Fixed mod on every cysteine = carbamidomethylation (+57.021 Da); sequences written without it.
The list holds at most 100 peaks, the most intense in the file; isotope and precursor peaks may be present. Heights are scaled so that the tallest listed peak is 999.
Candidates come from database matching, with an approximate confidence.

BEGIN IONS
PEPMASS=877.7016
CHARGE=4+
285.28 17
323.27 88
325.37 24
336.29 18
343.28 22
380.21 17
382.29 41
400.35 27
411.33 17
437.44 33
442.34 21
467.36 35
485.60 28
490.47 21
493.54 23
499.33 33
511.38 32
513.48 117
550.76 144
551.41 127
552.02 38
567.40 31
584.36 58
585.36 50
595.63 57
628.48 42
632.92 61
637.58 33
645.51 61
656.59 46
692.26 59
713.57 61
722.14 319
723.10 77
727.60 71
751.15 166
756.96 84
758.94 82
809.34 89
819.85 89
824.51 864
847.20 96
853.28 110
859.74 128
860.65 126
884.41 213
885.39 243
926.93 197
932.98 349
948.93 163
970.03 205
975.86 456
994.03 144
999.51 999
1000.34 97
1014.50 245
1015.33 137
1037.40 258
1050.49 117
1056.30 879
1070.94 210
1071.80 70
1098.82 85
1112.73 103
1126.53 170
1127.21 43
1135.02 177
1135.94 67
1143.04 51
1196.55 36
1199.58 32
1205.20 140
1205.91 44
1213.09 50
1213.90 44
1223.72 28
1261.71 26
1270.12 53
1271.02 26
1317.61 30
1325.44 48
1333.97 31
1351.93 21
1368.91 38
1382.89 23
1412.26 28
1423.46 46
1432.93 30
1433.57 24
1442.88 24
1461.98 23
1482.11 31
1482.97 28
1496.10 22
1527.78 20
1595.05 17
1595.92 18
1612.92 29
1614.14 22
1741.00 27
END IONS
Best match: VDKGLAEEQNGVQLMKPIDNLDNLLDRANER (99%)
Modified residues: none
Precursor mass error: -0.4 ppm
Explained intensity: 52%
Cleavages seen: 16 of 30
Residues the ladder does not order: V1-D2, G4-L5, N10-V12, P17-D19, N20-D22, L24-D26, R27-R31
Matched peaks: 323.27 y5(2+), 550.76 y9(2+), 1442.88 y12, 722.14 y12(2+), 884.41 y15(2+), 948.93 y16(2+), 1014.50 y17(2+), 1070.94 y18(2+), 1135.02 y19(2+), 756.96 y19(3+), 847.20 y22(3+), 1333.97 y23(2+), 999.51 y26(3+), 1056.30 y28(3+), 1098.82 y29(3+), 343.28 b3, 513.48 b5, 584.36 b6, 713.57 b7, 1612.92 b15, 1741.00 b16, 1261.71 b23(2+), 382.29 b4-H2O, 567.40 b6-NH3, 824.51 b8-H2O, 975.86 b18(2+) or y25(3+)

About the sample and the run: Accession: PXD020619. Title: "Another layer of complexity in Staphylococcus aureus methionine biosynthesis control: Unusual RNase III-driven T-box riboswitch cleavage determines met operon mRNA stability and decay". The material is from Staphylococcus aureus subsp. aureus str. Newman. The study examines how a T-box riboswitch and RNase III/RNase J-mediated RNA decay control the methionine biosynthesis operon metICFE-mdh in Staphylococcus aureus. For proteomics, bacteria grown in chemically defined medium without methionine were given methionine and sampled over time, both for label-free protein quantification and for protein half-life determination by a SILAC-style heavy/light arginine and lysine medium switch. For digestion, trypsin was used. The fragment scans are low resolution (about ±0.5 m/z).